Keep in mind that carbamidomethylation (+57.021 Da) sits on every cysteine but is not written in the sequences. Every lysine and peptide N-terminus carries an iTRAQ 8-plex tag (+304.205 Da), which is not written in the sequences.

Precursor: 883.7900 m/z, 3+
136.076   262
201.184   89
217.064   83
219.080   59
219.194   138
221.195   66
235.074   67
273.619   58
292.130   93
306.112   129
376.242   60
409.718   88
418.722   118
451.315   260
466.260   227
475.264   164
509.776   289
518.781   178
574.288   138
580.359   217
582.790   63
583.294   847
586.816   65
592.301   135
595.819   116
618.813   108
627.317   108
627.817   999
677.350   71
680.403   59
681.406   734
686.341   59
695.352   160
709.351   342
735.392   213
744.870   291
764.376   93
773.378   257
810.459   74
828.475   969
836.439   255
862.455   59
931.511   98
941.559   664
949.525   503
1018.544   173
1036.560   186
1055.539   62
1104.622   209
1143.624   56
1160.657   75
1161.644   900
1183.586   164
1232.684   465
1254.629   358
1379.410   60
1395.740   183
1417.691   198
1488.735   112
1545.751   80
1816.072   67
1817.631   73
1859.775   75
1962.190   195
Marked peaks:
mz,ion
451.315,y1
580.359,y2
681.406,y3
828.475,y4
941.559,y5
1104.622,y6
1161.644,y7
1232.684,y8
1395.740,y9
735.392,b6
836.439,b7
949.525,b8
1036.560,b9
1183.586,b10
1254.629,b11
1417.691,b12
1488.735,b13
1545.751,b14
810.459,y4-H2O
1143.624,y7-H2O
931.511,b8-H2O
1018.544,b9-H2O
862.455,parent-CH4SO^3
217.064,int. SM[Oxidation]-H2O
219.080,int. M[Oxidation]A
235.074,int. SM[Oxidation]
292.130,int. YAG
306.112,int. SM[Oxidation]A
136.076,immonium Y
Hits:
#1 AGSGSATLSM[Oxidation]AYAGYLFTEK (0.99)
Chemical formula: C104[13C]14H185N27[15N]2O37S | Theoretical neutral mass: 2648.3617 Da | Matched intensity: 57% | Cleavages seen: 14 of 19 | Neutral mass: 2648.348 Da

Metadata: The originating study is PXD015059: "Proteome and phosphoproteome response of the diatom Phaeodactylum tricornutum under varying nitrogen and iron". The sample analysed here came from Phaeodactylum tricornutum. Sample details: material: cells; fraction: fraction 2. Measurements were performed with LTQ Orbitrap Velos as the instrument.